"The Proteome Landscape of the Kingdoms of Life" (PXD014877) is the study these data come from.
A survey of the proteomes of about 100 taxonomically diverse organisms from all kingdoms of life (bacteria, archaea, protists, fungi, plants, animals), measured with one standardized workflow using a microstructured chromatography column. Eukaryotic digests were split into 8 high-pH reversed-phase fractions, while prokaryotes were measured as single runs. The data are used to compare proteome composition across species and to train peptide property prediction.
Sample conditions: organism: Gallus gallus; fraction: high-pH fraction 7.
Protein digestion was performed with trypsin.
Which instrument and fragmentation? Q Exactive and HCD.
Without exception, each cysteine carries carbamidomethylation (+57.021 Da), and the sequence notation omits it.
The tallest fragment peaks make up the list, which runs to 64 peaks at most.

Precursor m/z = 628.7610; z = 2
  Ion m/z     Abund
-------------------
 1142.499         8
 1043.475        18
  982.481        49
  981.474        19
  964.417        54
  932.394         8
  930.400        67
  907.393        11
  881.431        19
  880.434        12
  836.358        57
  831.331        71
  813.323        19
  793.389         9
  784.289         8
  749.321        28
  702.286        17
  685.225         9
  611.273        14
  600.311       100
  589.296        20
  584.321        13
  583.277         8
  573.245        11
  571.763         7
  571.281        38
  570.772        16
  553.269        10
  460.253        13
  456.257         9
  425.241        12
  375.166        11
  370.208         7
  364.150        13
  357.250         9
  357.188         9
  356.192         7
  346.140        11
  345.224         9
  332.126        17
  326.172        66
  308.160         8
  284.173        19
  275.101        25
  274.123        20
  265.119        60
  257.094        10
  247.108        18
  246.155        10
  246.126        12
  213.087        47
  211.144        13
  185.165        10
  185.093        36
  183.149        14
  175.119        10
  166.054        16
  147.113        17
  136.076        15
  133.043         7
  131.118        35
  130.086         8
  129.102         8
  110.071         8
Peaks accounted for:
| m/z | ion |
|---|---|
| 133.043 | Imm-C(cam) |
| 136.076 | Imm-Y |
| 175.119 | y1+ |
| 246.155 | y2+ |
| 265.119 | a2+ |
| 275.101 | b2-H2O+ |
| 332.126 | b3-H2O+ |
| 345.224 | y3+ |
| 375.166 | y6++ |
| 460.253 | y4+ |
| 571.281 | y5-H2O+ |
| 589.296 | y5+ |
| 749.321 | y6+ |
| 836.358 | y7+ |
| 907.393 | y8+ |
| 964.417 | y9+ |
Best candidate: EYGASCEDVAR
Certainty: 99%
Theoretical neutral mass: 1255.5139 Da; Mass error: -5.1 ppm; Share of listed intensity explained: 29%; Bond coverage: 9 of 10; Observed mass: 1255.507 Da; Cleavage: one end was not made by the enzyme